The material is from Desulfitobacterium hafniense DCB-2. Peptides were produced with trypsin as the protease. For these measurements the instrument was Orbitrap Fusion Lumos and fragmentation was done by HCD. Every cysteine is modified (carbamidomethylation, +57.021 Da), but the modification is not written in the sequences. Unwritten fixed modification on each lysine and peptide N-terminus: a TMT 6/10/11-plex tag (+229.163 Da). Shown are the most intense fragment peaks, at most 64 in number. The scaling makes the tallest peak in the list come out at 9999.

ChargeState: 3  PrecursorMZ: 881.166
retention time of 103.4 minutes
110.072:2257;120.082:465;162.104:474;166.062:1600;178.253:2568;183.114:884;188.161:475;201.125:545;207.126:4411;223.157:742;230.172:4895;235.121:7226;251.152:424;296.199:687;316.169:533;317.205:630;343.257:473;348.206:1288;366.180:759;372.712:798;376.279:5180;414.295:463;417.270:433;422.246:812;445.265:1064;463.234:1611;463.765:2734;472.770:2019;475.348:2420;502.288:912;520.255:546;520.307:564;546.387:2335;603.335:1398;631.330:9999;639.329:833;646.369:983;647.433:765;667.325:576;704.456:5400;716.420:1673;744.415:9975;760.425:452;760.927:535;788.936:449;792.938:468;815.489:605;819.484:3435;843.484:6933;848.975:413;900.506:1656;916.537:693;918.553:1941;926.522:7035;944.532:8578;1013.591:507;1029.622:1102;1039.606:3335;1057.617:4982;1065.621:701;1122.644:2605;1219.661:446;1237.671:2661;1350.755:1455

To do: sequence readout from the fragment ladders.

The precursor appears at m/z 881.166 with charge 3+; its neutral mass is 2640.476 Da.

The y series goes from the C-terminus, and its starting value is water plus a proton (19.018):
y1 376.279: +357.261 = K(+229.16)
y2 475.348: +99.069 = V
y3 546.387: +71.039 = A
y4 647.433: +101.046 = T
y5 704.456: +57.023 = G
y6 819.484: +115.028 = D
y7 918.553: +99.069 = V
y8 1065.621: +147.068 = F
y9 1122.644: +57.023 = G
y10 1237.671: +115.027 = D
y11 1350.755: +113.084 = L/I
Subtract the last y ion from the whole peptide (MH+): 1290.73 = an open gap

b series read N-terminus first; origin at a proton (1.007):
b1 317.205: +316.198 = S with the terminal +229.16
b2 445.265: +128.060 = Q
b3 502.288: +57.023 = G
b4 631.330: +129.042 = E
b5 744.415: +113.085 = L/I
b6 843.484: +99.069 = V
b7 944.532: +101.048 = T
b8 1057.617: +113.085 = L/I

Joining the ladders at b 1057.617 and y 1350.755: 234.12 = a gap that may be A + Y, or F + S, or H + P (this step gives no order)

These steps get as far as SQGELVTL{234.12}LDGFVDGTAVK, leaving the gaps open. I and L are not distinguished.

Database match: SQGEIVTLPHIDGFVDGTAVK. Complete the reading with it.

The gap of 234.12 is PH, calculated 234.112.
Calculated mass 2640.453 Da; observed 2640.476 Da.

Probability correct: 0.99
Annotated peaks: 110.072 is imm. H, 120.082 is imm. F, 183.114 is internal VT-H2O, 201.125 is internal VT, 207.126 is internal PH-CO, 223.157 is internal HI-CO, 230.172 is cleaved tag, 235.121 is internal PH, 251.152 is internal HI, 317.205 is b1+, 348.206 is internal LPH, 366.180 is internal HID, 376.279 is y1+, 417.270 is a2+, 445.265 is b2+, 463.234 is internal PHID, 475.348 is y2+, 502.288 is b3+, 520.255 is internal PHIDG, 546.387 is y3+, 603.335 is a4+, 631.330 is b4+, 646.369 is b10++, 647.433 is y4+, 667.325 is internal PHIDGF, 704.456 is y5+, 716.420 is a5+, 744.415 is b5+, 760.425 is b12++, 760.927 is b12++ 13C, 788.936 is b13++, 792.938 is y13++, 815.489 is a6+, 819.484 is y6+, 843.484 is b6+, 916.537 is a7+, 918.553 is y7+, 926.522 is b7-H2O+, 944.532 is b7+, 1029.622 is a8+, 1039.606 is b8-H2O+, 1057.617 is b8+, 1065.621 is y8+, 1122.644 is y9+, 1219.661 is y10-H2O+, 1237.671 is y10+, 1350.755 is y11+